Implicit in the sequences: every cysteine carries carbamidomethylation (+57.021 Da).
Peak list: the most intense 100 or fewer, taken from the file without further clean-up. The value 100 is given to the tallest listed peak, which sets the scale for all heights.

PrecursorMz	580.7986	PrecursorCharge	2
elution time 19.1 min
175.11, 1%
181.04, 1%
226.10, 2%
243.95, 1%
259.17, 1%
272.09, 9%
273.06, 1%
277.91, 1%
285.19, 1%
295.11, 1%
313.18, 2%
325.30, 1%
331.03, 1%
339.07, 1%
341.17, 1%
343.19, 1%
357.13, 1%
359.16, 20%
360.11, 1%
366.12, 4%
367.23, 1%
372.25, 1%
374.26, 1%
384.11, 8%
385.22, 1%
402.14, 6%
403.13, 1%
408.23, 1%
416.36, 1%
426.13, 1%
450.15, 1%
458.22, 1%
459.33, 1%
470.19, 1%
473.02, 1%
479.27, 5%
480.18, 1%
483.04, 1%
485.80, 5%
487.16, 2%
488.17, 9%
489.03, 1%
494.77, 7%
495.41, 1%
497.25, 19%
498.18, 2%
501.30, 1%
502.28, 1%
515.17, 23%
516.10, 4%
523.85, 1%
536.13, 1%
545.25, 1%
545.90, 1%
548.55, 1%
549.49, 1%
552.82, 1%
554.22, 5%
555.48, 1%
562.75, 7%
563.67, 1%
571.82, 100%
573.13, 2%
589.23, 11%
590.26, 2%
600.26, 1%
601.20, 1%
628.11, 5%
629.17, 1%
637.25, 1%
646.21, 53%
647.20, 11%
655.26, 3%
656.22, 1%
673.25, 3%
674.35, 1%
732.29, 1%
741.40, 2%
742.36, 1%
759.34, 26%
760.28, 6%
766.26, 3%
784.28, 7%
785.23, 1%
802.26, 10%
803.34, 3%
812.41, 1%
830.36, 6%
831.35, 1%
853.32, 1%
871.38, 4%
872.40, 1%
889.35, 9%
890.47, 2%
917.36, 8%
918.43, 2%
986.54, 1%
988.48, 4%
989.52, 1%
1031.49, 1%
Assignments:
| m/z | ion |
|---|---|
| 272.09 | y2 +PR |
| 359.16 | y3 +S |
| 488.17 | y4 +E |
| 589.23 | y5 +T |
| 646.21 | y6 +G |
| 759.34 | y7 +L |
| 830.36 | y8 +A |
| 917.36 | y9 +S |
| 988.48 | y10 +A |
| 494.77 | y10++ |
| 402.14 | b5 |
| 515.17 | b6 +L |
| 673.25 | b8 +GT |
| 802.26 | b9 +E |
| 889.35 | b10 +S |
| 741.40 | y7-H2O |
| 384.11 | b5-H2O |
| 497.25 | b6-H2O |
| 554.22 | b7-H2O |
| 655.26 | b8-H2O |
| 784.28 | b9-H2O |
| 871.38 | b10-H2O |
| 487.16 | a6 |
| 571.82 | precursor-H2O++ |
| 360.11 | y3 isotope |
| 385.22 | b5-H2O isotope |
| 403.13 | b5 isotope |
| 489.03 | y4 isotope |
| 498.18 | b6-H2O isotope |
| 516.10 | b6 isotope |
| 590.26 | y5 isotope |
| 647.20 | y6 isotope |
| 656.22 | b8-H2O isotope |
| 674.35 | b8 isotope |
| 742.36 | y7-H2O isotope |
| 760.28 | y7 isotope |
| 785.23 | b9-H2O isotope |
| 803.34 | b9 isotope |
| 831.35 | y8 isotope |
| 872.40 | b10-H2O isotope |
| 890.47 | b10 isotope |
| 918.43 | y9 isotope |
| 989.52 | y10 isotope |
Suggested sequence: ATASALGTESPR [99%]
Modifications: none; Calculated mass: 1159.5833 Da; Precursor error: -0.6 ppm; Matched intensity: 84%; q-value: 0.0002

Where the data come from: Sample details: run type: standard; material: synthetic tryptic peptide pool. Data were collected with CID fragmentation on Orbitrap Fusion ETD. Fragments were measured at unit resolution, so match them within 0.5 m/z. Origin: chemical peptide synthesis.